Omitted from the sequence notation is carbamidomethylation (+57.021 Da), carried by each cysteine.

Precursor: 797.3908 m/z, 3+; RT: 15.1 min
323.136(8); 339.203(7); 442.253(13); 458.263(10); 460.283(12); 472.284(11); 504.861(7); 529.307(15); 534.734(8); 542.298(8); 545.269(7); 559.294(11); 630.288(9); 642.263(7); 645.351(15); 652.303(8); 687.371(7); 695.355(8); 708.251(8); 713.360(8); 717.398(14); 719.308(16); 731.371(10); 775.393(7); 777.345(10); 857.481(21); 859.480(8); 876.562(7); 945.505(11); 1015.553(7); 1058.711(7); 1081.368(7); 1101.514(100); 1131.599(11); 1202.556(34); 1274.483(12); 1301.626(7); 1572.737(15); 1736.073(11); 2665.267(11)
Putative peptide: TTVTGVTADGVSVTPDNEGEIATR
Est. probability: 60%
Alternative assignments: something else 40%
Observed mass: 2389.151 Da
Marked peaks:
460.283: y4
775.393: y7
1101.514: y10
1202.556: y11
1301.626: y12

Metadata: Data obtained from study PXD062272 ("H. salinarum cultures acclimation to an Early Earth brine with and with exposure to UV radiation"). The biological material was derived from Halobacterium salinarum NRC-1. Recorded for this sample: strain: NRC-1; material: cell envelope extract; extract: cell envelope proteins, tryptic digest. Proteins were proteolysed with trypsin. Mass spectrometer: maXis.